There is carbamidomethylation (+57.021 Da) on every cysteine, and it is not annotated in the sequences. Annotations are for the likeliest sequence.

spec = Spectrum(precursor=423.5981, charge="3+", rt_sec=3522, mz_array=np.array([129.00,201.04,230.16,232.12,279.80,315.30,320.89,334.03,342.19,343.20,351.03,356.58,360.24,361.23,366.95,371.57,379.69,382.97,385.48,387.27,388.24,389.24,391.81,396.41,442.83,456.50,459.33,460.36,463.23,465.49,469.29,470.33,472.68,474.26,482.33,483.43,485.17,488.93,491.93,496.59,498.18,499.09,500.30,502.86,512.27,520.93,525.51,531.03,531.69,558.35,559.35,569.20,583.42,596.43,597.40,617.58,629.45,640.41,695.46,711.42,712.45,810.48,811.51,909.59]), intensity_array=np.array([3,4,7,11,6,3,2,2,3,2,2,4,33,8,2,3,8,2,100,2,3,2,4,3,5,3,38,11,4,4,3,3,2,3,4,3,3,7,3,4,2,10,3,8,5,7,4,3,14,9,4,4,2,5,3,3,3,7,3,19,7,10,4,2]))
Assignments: y2 (232.12), y6 2+ (315.30), y3 (360.24), y3 isotope (361.23), y11 3+ (385.48), y9 2+ (442.83), y4 (459.33), y4 isotope (460.36), y10 2+ (520.93), y5 (558.35), y5 isotope (559.35), y6 (629.45), b6 (640.41), b7 (711.42), b7 isotope (712.45), b8 (810.48), b8 isotope (811.51), b9 (909.59)
Peptide: DLRLAAAVVKGR
Estimated confidence: 99%
Mass error: +0.0 ppm | Bond coverage: 8 of 11 | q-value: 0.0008 | Protein: 3-isopropylmalate dehydratase (leu2, O14289) | Protein positions: 366-377 | Organism: Schizosaccharomyces pombe | Measured neutral mass: 1267.772 Da | Specificity: one end was not made by the enzyme | Residues whose order the peaks leave open: L4-A6, G11-R12

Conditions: Derived from Schizosaccharomyces pombe OY26. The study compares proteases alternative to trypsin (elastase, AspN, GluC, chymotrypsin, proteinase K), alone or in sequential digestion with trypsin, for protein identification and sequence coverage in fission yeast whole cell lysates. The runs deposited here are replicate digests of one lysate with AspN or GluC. Experimental condition: strain: oy26; material: whole cell lysate; extract: in-gel digest with AspN. Digestion of the proteins employed Asp-N. Peptides were fragmented with CID and the spectra were recorded on LTQ Orbitrap Elite. Fragments were measured at unit resolution, so match them within 0.5 m/z.